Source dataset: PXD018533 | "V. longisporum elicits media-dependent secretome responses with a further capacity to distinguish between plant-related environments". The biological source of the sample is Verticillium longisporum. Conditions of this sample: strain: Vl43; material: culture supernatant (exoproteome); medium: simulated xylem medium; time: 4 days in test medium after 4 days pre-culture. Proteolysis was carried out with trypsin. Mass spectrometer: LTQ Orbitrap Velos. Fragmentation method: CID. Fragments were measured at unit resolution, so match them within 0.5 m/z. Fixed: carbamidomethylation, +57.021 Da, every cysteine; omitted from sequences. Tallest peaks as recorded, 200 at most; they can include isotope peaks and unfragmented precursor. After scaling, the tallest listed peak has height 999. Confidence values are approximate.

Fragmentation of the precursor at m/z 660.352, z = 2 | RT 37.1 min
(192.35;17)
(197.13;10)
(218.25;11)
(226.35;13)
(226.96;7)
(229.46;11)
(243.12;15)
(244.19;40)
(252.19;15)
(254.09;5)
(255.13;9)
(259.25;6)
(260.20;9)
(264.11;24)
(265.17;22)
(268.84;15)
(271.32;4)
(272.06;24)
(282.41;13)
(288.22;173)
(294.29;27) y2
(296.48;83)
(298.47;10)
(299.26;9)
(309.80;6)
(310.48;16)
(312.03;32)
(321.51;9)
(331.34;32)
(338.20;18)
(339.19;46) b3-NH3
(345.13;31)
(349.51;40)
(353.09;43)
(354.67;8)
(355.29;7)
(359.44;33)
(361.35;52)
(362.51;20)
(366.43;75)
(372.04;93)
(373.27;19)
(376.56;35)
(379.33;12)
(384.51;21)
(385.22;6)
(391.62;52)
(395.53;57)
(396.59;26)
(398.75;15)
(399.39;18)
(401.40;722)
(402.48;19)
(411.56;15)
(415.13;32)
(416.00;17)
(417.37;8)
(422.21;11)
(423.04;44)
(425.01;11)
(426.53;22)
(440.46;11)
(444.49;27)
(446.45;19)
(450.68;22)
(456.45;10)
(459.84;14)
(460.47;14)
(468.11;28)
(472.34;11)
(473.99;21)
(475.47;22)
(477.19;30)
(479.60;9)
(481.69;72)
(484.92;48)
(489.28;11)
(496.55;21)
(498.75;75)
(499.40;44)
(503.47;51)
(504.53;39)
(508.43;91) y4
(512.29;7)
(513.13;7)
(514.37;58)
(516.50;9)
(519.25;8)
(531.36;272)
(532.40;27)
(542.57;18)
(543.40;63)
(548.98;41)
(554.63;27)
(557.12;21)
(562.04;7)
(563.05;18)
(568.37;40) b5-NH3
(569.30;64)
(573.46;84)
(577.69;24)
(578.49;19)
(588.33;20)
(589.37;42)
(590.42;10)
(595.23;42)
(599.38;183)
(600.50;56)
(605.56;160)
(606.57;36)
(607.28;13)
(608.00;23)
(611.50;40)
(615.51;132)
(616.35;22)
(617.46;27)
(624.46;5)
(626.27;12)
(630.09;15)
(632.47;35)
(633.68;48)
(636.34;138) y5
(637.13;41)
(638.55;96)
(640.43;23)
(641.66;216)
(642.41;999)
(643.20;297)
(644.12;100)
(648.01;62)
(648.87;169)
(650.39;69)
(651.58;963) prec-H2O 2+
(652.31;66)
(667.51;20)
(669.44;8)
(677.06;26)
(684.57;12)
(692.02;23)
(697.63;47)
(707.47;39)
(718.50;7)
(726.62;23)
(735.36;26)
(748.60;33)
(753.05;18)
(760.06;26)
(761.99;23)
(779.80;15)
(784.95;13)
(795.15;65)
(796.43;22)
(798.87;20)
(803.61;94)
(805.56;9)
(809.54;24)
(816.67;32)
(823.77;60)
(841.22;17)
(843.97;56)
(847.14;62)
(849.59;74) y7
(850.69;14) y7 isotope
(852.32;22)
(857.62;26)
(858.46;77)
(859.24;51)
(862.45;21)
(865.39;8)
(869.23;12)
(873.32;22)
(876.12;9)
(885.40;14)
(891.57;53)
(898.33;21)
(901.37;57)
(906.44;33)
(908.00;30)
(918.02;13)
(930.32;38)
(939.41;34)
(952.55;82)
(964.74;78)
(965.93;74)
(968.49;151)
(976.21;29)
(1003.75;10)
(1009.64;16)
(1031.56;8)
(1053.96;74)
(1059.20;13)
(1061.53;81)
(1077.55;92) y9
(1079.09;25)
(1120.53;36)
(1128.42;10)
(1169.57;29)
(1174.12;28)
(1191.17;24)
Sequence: QNIDNVQITFK [almost certain]
PTMs: none; Intensity explained: 14%; Backbone bonds with an ion: 5 of 10; Observed mass: 1318.689 Da; Order taken from the database: Q1-N2, I3-D4, N5-V6, I8-T9, F10-K11